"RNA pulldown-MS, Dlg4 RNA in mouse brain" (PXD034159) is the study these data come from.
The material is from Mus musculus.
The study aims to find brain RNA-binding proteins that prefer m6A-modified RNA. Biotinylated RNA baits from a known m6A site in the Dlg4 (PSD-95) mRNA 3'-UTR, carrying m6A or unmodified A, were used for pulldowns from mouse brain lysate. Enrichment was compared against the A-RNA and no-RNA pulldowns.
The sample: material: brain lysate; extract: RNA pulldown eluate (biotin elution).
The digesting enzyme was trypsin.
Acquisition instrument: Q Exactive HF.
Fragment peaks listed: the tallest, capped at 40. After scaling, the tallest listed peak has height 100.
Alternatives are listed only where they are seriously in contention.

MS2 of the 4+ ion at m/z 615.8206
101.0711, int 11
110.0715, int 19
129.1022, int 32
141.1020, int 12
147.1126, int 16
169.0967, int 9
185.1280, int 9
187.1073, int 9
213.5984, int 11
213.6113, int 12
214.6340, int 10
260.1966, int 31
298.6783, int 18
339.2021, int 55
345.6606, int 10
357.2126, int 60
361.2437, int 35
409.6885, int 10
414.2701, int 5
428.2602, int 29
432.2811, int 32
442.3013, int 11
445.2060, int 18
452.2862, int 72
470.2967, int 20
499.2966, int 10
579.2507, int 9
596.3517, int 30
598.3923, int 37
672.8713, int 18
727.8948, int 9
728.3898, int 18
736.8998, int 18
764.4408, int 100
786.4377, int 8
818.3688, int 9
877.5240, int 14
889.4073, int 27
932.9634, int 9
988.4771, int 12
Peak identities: y4+ at 428.2602 | y4++ at 214.6340 | y5+ at 499.2966 | y6+ at 596.3517 | y6++ at 298.6783 | y8+ at 764.4408 | y9+ at 877.5240 | y14++ at 672.8713 | y15++ at 736.8998 | y16++ at 786.4377 | b6++ at 345.6606 | b7+ at 818.3688 | b7++ at 409.6885 | b8+ at 889.4073 | b8++ at 445.2060 | b9+ at 988.4771 | b18++ at 932.9634 | y15-H2O++ at 727.8948 | y15-NH3++ at 728.3898 | internal PA-CO at 141.1020 | internal PA at 169.0967 | imm Q at 101.0711 | imm H at 110.0715
Likeliest peptide: KSPTM[Oxidation]EQAVQTASAHLPAPAPVGR
Match probability: 0.90
PTMs: oxidation on M5
Elemental formula: C105H174N32O34S
Calculated monoisotopic mass: 2459.2591 Da
Precursor mass error: -2.4 ppm
Residues the ladder does not order: K1-E6, T11-H15, P17-A18, P21-R24